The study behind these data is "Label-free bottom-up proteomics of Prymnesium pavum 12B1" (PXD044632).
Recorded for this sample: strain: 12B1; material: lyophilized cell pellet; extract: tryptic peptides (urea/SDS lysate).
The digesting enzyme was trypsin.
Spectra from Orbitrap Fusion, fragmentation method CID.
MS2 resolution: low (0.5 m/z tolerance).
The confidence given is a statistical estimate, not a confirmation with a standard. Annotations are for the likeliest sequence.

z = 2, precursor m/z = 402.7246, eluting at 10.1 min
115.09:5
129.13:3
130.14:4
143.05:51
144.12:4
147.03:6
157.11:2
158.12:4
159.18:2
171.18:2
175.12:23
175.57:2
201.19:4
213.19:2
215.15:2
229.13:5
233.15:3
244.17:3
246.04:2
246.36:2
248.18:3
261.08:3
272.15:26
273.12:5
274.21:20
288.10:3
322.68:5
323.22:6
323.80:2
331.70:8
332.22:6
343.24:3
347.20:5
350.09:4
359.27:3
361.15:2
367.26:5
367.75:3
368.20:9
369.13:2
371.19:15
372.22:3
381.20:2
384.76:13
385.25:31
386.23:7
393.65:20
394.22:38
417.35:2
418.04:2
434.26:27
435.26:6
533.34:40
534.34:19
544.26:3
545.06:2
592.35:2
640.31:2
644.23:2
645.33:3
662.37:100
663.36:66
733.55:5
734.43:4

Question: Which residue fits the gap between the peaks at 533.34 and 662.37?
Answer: Gap: 129.03 | Match: glutamate (E) | Residue mass: 129.04

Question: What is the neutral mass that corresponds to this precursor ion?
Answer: Take the m/z, subtract 1.00728, multiply what remains by 2, and you get 803.435 Da.

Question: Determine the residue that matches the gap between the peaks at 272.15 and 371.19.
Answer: It works out to 99.04, which fits valine (V) (residue mass 99.07).

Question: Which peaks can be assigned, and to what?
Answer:
147.03 → y1 +K
347.20 → y3 +TV
434.26 → y4 +S
533.34 → y5 +V
662.37 → y6 +E
331.70 → y6(2+)
367.26 → y7(2+) +A
143.05 → b2 +AA
272.15 → b3 +E
371.19 → b4 +V
129.13 → y1-H2O
130.14 → y1-NH3
229.13 → y2-NH3
645.33 → y6-NH3
640.31 → b7-H2O
115.09 → a2
244.17 → a3
343.24 → a4
393.65 → precursor-H2O(2+)
372.22 → b4 13C
435.26 → y4 13C

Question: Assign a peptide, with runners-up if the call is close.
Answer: AAEVSTVK (prob. 0.99)

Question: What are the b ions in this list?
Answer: b2, b3 and b4.

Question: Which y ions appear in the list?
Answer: y1, y3, y4, y5, y6 and y7.